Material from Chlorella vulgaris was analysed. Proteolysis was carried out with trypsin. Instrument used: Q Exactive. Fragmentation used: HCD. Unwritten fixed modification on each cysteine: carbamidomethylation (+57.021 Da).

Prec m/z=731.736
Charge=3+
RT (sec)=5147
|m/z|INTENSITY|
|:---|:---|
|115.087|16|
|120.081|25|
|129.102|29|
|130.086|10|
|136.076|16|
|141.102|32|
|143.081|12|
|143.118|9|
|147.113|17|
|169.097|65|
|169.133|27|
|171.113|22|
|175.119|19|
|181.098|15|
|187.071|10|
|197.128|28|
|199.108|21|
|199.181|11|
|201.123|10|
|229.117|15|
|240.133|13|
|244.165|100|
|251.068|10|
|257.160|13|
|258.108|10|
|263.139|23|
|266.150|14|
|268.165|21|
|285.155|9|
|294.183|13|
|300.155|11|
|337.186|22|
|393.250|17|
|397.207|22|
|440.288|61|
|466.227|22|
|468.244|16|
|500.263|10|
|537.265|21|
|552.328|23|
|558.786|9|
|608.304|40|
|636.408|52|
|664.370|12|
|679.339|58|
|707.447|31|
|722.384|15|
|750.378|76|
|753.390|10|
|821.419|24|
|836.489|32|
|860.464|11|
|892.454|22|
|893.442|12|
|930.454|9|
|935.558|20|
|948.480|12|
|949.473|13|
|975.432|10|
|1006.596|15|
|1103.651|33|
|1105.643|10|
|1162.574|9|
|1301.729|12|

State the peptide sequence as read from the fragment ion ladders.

For the precursor at m/z 731.736 in charge state 3+, the neutral mass is 2192.186 Da.

Stepping through the y ions from the C-terminus, beginning from water plus a proton (19.018):
y1 147.113: +128.095 = K
y2 244.165: +97.052 = P
y4 440.288: +196.123 = possibly P + V
y6 636.408: +196.120 = possibly P + V
y7 707.447: +71.039 = A
y8 836.489: +129.042 = E
y9 935.558: +99.069 = V
y10 1006.596: +71.038 = A
y11 1103.651: +97.055 = P
Intact peptide (MH+) less the final y ion: 1089.54 = a stretch of undetermined residues

b ions: N-terminus first, starting mass one proton (1.007):
b2 143.081: +142.074 = a gap consistent with A + A
b3 240.133: +97.052 = P
b4 337.186: +97.053 = P
b ion 608.304: +271.118 = possibly D + R
b ion 679.339: +71.035 = A
b ion 750.378: +71.039 = A
b ion 821.419: +71.041 = A
b ion 892.454: +71.035 = A

The complement of y 1103.651 lies 198.10 from b 892.454: possibly P + T

These steps get as far as {142.074}PP{271.118}AAAA{198.10}PAVEA{196.120}{196.123}PK, leaving the gaps open.

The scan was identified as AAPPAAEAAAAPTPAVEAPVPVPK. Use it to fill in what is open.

AA accounts for the 142.074 gap (calc. 142.074).
AAE accounts for the 271.118 gap (calc. 271.117).
PT accounts for the 198.10 gap (calc. 198.100).
PV accounts for the 196.120 gap (calc. 196.121).
PV accounts for the 196.123 gap (calc. 196.121).
Whole peptide: calculated 2192.184 Da, measured 2192.186.

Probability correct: 0.99
Assignments: 147.113 is y1+, 244.165 is y2+, 440.288 is y4+, 636.408 is y6+, 707.447 is y7+, 836.489 is y8+, 935.558 is y9+, 1006.596 is y10+, 1103.651 is y11+, 552.328 is y11++, 143.081 is b2+, 240.133 is b3+, 337.186 is b4+, 608.304 is b7+, 679.339 is b8+, 750.378 is b9+, 821.419 is b10+, 892.454 is b11+, 129.102 is y1-H2O+, 130.086 is y1-NH3+, 115.087 is a2+, 722.384 is a9+, 141.102 is internal AP-CO, 143.118 is internal AV-CO, 169.097 is internal AP, 169.133 is internal PV-CO, 171.113 is internal AV, 181.098 is internal PT-H2O, 197.128 is internal PV, 199.108 is internal PT, 201.123 is internal VE-CO, 229.117 is internal VE, 266.150 is internal APP, 268.165 is internal PAV, 285.155 is internal AAAA, 294.183 is internal PVP, 300.155 is internal AVE, 393.250 is internal PVPV, 397.207 is internal PAVE, 466.227 is internal PPAAE, 468.244 is internal PAVEA, 537.265 is internal PPAAEA